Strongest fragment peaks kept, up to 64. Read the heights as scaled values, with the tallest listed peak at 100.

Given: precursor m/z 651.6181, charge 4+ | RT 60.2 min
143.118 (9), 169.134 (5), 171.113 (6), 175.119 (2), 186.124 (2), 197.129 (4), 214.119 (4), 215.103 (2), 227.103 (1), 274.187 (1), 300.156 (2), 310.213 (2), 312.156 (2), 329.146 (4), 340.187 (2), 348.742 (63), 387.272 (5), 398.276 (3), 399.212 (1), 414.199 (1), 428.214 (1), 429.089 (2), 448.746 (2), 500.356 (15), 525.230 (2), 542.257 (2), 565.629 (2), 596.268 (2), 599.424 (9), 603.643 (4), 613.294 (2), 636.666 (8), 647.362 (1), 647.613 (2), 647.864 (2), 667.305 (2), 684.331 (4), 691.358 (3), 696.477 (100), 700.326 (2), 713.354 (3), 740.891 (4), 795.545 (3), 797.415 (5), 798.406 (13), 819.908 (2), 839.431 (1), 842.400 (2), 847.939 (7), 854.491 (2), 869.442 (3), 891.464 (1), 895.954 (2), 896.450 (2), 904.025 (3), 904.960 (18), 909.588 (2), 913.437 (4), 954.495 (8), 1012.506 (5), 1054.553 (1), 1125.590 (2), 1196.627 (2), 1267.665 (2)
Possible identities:
1. AVENGAAAIVAEREVDVNVPVIIVR | 99%
PTMs: none
Bonds covered: 19 of 24
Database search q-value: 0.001
Protein's organism: Bacillus subtilis
Measured neutral mass: 2602.443 Da
Annotation: {"y6": 696.477, "y6^2+": 348.742, "b18^2+": 904.960, "y4": 500.356, "b16^2+": 798.406, "a2": 143.118, "y5": 599.424, "b19^2+": 954.495, "b17^2+": 847.939, "b2": 171.113, "internal VP-CO": 169.134, "b9": 797.415, "y3": 387.272, "b8": 684.331, "internal VP": 197.129, "b15^2+": 740.891, "internal DVN": 329.146, "internal VN": 214.119, "y7": 795.545, "y16^2+": 904.025, "y7^2+": 398.276, "b14^2+": 691.358, "b3": 300.156, "b7": 613.294, "b6": 542.257, "b7-NH3": 596.268, "y15^2+": 854.491, "y8": 909.588, "b8-NH3": 667.305, "b18-NH3^2+": 896.450, "internal VN-CO": 186.124, "prec-NH3^4+ 13C": 647.613, "b6-NH3": 525.230, "internal VD": 215.103, "internal PVI": 310.213, "y1": 175.119, "b18-H2O^2+": 895.954, "prec-NH3^4+ 13C2": 647.864, "y2": 274.187, "prec-NH3^4+": 647.362, "b4": 414.199, "internal VDVN": 428.214, "b17-NH3^2+": 839.431}

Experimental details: Sample from Bacillus subtilis subsp. subtilis str. 168. Digestion: trypsin. MS used: Orbitrap Fusion Lumos.